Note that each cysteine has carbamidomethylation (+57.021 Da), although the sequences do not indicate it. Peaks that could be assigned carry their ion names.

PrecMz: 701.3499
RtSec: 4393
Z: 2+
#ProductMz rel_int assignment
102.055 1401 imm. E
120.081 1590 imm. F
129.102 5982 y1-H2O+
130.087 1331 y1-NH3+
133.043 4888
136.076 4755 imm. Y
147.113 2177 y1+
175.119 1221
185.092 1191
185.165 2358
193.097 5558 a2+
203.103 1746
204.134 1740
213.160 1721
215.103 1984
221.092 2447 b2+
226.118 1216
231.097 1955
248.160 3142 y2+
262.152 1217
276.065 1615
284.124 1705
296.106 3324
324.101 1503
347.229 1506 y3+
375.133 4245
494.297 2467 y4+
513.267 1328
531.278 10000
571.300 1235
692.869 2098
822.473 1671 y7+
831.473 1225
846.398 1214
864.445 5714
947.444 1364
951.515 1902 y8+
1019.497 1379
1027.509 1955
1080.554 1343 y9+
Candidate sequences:
* GYTEENTIFVTK - 0.99
Modifications: none
Elemental formula: C63H96N14O22
Calculated mass: 1400.6824 Da
Backbone bonds with an ion: 8 of 11
Species: Nematostella vectensis
Neutral mass: 1400.685 Da
Order not fixed by the main ion series: G1-Y2, N6-I8

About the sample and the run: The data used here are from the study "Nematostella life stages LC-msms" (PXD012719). Derived from Nematostella vectensis. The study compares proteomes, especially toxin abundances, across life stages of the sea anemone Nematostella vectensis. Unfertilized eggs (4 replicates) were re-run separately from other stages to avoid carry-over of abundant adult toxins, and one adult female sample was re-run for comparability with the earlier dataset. The digestion used trypsin. MS2 spectra: HCD, acquired on Q Exactive.